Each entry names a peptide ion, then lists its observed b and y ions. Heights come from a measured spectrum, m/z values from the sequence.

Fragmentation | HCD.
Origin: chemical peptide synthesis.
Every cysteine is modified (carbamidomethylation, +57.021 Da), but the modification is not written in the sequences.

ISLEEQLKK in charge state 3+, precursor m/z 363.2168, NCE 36
#1 147.113[54] <y1>
#2 201.123[79] <b2>
#3 275.208[100] <y2>
#4 388.292[46] <y3>
#5 444.263[8] <y7²⁺>
#6 516.350[24] <y4>
#7 645.393[52] <y5>
#8 774.436[96] <y6>

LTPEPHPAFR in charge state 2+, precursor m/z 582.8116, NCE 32
#1 175.119[8] <y1>
#2 215.139[17] <b2>
#3 314.172[9] <y5²⁺>
#4 322.187[1] <y2>
#5 362.698[87] <y6²⁺>
#6 393.224[2] <y3>
#7 427.219[5] <y7²⁺>
#8 441.234[1] <b4>
#9 475.746[82] <y8²⁺>
#10 490.277[59] <y4>
#11 526.270[16] <y9²⁺>
#12 627.336[7] <y5>
#13 724.389[100] <y6>
#14 853.432[8] <y7>
#15 950.484[56] <y8>
#16 1051.532[1] <y9>

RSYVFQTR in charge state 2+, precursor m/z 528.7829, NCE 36
#1 175.119[100] <y1>
#2 244.140[8] <b2>
#3 253.640[1] <b4²⁺>
#4 276.167[12] <y2>
#5 327.174[8] <b5²⁺>
#6 404.225[10] <y3>
#7 407.204[18] <b3>
#8 441.727[2] <b7²⁺>
#9 506.272[85] <b4>
#10 551.294[38] <y4>
#11 650.362[28] <y5>
#12 653.341[66] <b5>
#13 781.399[38] <b6>
#14 813.425[44] <y6>
#15 882.447[18] <b7>
#16 900.457[82] <y7>

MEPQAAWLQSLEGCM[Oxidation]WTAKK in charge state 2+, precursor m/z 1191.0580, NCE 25
#1 275.208[8] <y2>
#2 346.245[6] <y3>
#3 447.293[5] <y4>
#4 557.239[9] <b5>
#5 628.276[28] <b6>
#6 814.355[19] <b7>
#7 927.439[17] <b8>
#8 948.461[4] <y16²⁺>
#9 997.459[16] <y8>
#10 1055.498[11] <b9>
#11 1061.016[100] <y18²⁺>
#12 1118.005[4] <b19²⁺>
#13 1126.502[13] <y9>
#14 1239.586[6] <y10>
#15 1326.618[14] <y11>
#16 1384.657[6] <b12>
#17 1454.677[17] <y12>
#18 1567.761[16] <y13>
#19 1753.840[15] <y14>
#20 1824.877[4] <y15>

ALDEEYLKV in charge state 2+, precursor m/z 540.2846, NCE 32
#1 118.086[12] <y1>
#2 185.128[37] <b2>
#3 246.181[47] <y2>
#4 300.155[12] <b3>
#5 359.265[14] <y3>
#6 429.198[4] <b4>
#7 522.329[12] <y4>
#8 558.241[3] <b5>
#9 651.371[12] <y5>
#10 721.304[3] <b6>
#11 780.414[19] <y6>
#12 834.388[2] <b7>
#13 895.441[100] <y7>
#14 1008.525[9] <y8>

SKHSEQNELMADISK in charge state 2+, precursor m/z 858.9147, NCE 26
#1 147.113[7] <y1>
#2 216.134[9] <b2>
#3 234.145[26] <y2>
#4 347.229[10] <y3>
#5 353.193[9] <b3>
#6 462.256[8] <y4>
#7 533.293[9] <y5>
#8 569.268[7] <b5>
#9 685.804[25] <b12²⁺>
#10 742.346[21] <b13²⁺>
#11 751.351[100] <y13²⁺>
#12 1020.503[10] <y9>
#13 1364.636[16] <y12>